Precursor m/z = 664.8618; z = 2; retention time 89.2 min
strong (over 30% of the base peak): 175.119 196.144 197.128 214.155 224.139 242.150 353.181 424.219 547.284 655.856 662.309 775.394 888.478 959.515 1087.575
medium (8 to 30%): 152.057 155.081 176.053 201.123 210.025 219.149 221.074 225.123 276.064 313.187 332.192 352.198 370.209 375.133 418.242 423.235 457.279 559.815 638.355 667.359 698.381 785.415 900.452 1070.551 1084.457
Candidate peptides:
  QLQALIDEATAR | 99%
Modifications: none
Elemental formula: C56H97N17O20
Mass error: -0.4 ppm
Protein: type I site-specific deoxyribonuclease (hsdR, Q5LPW4)
Residues: 1012-1023
Species: Ruegeria pomeroyi
Observed mass: 1327.709 Da
What each peak is: y1 (175.119); y4 (418.242); y5 (547.284); y6 (662.309); y7 (775.394); y8 (888.478); y9 (959.515); y10 (1087.575); b2 (242.150); b3 (370.209); y10-NH3 (1070.551); b2-H2O (224.139); b2-NH3 (225.123); b3-H2O (352.198); b3-NH3 (353.181); b4-H2O (423.235); b4-NH3 (424.219); a2 (214.155); precursor-H2O(2+) (655.856); internal LQA (313.187)

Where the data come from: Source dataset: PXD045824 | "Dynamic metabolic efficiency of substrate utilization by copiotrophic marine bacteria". Species in the dataset: Alteromonas macleodii and Ruegeria pomeroyi DSS-3. Sample details: strain: DSS-3; material: cells; medium: glucose + acetate. Peptides were generated by digestion with trypsin. Acquisition was done on Orbitrap Fusion.